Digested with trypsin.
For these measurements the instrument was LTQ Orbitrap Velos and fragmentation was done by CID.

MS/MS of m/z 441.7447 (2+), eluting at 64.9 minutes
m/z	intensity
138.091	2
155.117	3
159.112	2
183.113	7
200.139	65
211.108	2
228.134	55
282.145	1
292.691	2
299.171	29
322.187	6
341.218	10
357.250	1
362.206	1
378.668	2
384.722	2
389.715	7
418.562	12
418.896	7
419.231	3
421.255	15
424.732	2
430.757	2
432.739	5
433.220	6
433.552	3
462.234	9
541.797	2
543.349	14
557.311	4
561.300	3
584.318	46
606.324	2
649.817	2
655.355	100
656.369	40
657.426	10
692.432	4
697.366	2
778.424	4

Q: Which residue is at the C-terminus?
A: Arginine (R).

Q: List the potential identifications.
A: NLAYVFR (99%)

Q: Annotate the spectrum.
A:
200.139	a(2)
211.108	b(2)-NH3
228.134	b(2)
282.145	b(3)-NH3
299.171	b(3)
322.187	y(2)
384.722	y(6)++
421.255	y(3)
432.739	precursor-H2O++
462.234	b(4)
561.300	b(5)
584.318	y(4)
655.355	y(5)

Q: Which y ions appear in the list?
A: y2, y3, y4, y5 and y6.

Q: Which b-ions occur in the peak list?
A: b2, b3, b4 and b5.

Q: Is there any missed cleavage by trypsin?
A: Count: 0.

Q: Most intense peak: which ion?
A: m/z 655.355 is due to y(5), that is, the last 5 residues (AYVFR), charge 1+.